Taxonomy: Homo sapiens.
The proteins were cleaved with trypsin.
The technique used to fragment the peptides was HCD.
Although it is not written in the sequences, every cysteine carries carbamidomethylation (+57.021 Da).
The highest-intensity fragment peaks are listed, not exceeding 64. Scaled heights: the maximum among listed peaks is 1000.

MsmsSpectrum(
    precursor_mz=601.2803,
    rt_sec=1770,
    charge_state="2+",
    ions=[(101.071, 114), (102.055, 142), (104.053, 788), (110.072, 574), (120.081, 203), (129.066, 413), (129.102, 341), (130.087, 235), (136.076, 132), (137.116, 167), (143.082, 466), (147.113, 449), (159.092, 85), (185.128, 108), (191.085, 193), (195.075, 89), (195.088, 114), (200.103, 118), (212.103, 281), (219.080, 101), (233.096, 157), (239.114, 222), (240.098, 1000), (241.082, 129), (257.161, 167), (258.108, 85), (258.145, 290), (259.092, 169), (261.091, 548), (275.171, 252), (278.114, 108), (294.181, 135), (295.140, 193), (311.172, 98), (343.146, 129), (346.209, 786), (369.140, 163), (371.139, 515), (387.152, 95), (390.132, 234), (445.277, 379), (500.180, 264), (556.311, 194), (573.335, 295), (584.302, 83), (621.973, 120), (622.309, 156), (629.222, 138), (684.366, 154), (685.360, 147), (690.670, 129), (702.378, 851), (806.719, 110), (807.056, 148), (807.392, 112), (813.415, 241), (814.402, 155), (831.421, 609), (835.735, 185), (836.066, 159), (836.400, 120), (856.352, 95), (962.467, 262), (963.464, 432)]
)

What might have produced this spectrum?
[-17.0265]-QQMEEQVAQK [99%]

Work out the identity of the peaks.
- 101.071: imm(Q)
- 102.055: imm(E)
- 104.053: imm(M)
- 129.102: y1-H2O
- 130.087: y1-NH3
- 147.113: y1
- 200.103: internal AQ
- 212.103: a2
- 233.096: internal ME-CO
- 240.098: b2
- 241.082: internal EE-H2O
- 257.161: y2-H2O
- 258.108: internal EQ
- 258.145: y2-NH3
- 259.092: internal EE
- 261.091: internal ME
- 275.171: y2
- 343.146: a3
- 346.209: y3
- 369.140: internal EEQ-H2O
- 371.139: b3
- 387.152: internal EEQ
- 390.132: internal MEE
- 445.277: y4
- 500.180: b4
- 556.311: y5-NH3
- 573.335: y5
- 629.222: b5
- 684.366: y6-H2O
- 702.378: y6
- 813.415: y7-H2O
- 814.402: y7-NH3
- 831.421: y7
- 856.352: b7
- 962.467: y8

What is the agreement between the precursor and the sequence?
Computed m/z 601.2795, giving +1.3 ppm error.

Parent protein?
Switch-associated protein 70 (SWAP70, Q9UH65), residues 399 to 408.

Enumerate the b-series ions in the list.
b2, b3, b4, b5 and b7.

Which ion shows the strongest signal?
The peak at m/z 240.098 is the ion b2, which here means the first 2 residues (QQ), charge 1+.